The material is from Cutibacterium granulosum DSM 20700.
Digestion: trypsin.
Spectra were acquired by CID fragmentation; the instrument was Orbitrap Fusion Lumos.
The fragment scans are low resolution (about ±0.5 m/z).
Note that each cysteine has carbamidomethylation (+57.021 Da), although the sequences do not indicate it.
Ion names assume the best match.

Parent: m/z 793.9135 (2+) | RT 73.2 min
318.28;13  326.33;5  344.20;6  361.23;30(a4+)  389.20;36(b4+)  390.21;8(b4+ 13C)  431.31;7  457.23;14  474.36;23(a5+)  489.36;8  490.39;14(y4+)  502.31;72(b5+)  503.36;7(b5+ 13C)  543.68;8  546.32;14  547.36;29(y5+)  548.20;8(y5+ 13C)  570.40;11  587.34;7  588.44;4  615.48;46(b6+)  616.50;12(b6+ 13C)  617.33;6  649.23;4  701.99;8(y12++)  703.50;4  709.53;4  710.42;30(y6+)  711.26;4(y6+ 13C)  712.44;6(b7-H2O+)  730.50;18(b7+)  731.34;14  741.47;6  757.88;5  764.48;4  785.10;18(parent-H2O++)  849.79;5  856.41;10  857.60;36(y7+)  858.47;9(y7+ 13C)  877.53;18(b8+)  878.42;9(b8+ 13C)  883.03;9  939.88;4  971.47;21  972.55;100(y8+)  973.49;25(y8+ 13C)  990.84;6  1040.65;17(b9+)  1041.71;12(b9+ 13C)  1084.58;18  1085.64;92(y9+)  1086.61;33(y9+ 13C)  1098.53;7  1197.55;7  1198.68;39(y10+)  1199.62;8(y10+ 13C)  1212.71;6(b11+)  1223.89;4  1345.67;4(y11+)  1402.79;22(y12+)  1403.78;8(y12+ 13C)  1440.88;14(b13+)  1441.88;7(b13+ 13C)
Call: IAGFLLDFYGN(deam)EVK (0.85)
Chemical formula: C76H111N15O22 | Theoretical neutral mass: 1585.8028 Da | Matched intensity: 78% | Observed mass: 1585.812 Da | Order not fixed by the main ion series: I1-A2, E12-V13